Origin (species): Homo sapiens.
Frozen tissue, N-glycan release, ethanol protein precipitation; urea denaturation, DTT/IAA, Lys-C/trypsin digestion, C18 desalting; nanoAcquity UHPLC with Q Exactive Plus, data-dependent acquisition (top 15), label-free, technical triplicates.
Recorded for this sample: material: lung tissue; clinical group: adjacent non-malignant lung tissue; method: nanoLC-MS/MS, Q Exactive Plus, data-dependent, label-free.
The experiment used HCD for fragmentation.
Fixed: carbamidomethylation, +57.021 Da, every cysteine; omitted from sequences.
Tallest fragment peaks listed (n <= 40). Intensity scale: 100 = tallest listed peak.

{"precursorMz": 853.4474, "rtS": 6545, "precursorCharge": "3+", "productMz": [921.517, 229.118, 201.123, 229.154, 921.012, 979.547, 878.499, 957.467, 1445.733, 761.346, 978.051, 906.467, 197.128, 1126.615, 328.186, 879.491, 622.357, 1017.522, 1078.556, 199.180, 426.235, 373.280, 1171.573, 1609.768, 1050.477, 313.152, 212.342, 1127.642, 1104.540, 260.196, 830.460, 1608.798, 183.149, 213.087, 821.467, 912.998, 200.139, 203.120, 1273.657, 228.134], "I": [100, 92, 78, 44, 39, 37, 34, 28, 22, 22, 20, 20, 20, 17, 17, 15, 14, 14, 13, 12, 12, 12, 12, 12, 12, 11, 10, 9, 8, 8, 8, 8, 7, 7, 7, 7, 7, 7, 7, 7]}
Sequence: DLVPVPTNLYGDFFTGDAYVILK as its M+1 isotope (probable, 90%)
Theoretical neutral mass: 2556.3152 Da
Bond coverage: 11 of 22
Protein's organism: Homo sapiens
Precursor neutral mass: 2557.320 Da (M+1 peak)
Order not fixed by the main ion series: D1-L2, P4-V5, P6-L9, G11-F13, D17-V20, L22-K23
Ions assigned: 197.128 -> int VP, 200.139 -> int NL-CO, 201.123 -> a2, 228.134 -> int NL, 229.118 -> b2, 260.196 -> y2, 313.152 -> int PTN, 328.186 -> b3, 373.280 -> y3, 426.235 -> int PTNL, 622.357 -> int PVPTNL, 821.467 -> y7, 878.499 -> y8, 979.547 -> y9, 1017.522 -> y18++, 1126.615 -> y10, 1445.733 -> y13, 1608.798 -> y14